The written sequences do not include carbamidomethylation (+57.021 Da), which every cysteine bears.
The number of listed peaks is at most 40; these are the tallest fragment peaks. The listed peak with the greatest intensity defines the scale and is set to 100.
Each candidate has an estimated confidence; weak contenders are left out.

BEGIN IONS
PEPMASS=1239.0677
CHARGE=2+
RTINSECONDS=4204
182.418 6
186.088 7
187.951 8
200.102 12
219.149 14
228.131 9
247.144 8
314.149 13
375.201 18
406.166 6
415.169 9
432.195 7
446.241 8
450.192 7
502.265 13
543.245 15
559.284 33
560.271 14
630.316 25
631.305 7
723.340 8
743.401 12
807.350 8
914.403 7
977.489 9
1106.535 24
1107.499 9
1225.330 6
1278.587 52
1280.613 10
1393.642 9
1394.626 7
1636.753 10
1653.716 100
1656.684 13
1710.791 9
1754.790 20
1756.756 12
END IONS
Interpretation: FVQANYTPYDGDESFLAGPTER (99%)
Modifications: none
Theoretical neutral mass: 2476.1183 Da
Share of listed intensity explained: 69%
Bond coverage: 13 of 21
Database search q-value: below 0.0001
Protein match: Formate acetyltransferase (pflB, A0A0H2ZQE4)
Species: Streptococcus pneumoniae
Measured neutral mass: 2476.121 Da
Order taken from the database: F1-V2, N5-Y6, P8-Y9, G11-D12, S14-F15, P19-R22
Annotation: 502.265 -> y4, 559.284 -> y5, 630.316 -> y6, 743.401 -> y7, 977.489 -> y9, 1106.535 -> y10, 1278.587 -> y12, 1393.642 -> y13, 1653.716 -> y15, 1754.790 -> y16, 247.144 -> b2, 375.201 -> b3, 446.241 -> b4, 723.340 -> b6, 1107.499 -> y20-NH3^2+, 219.149 -> a2, 186.088 -> internal-AN, 200.102 -> internal-QA, 228.131 -> internal-VQ

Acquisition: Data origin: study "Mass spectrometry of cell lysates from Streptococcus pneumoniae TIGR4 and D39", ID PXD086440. Species in the dataset: Streptococcus pneumoniae TIGR4 and Streptococcus pneumoniae D39. Sample details: strain: D39; genotype: wild type; material: cell lysate; extract: size-exclusion fractions 4-5, >10 kDa, SDS-PAGE band. The digest was prepared with trypsin. Measured on Q Exactive HF.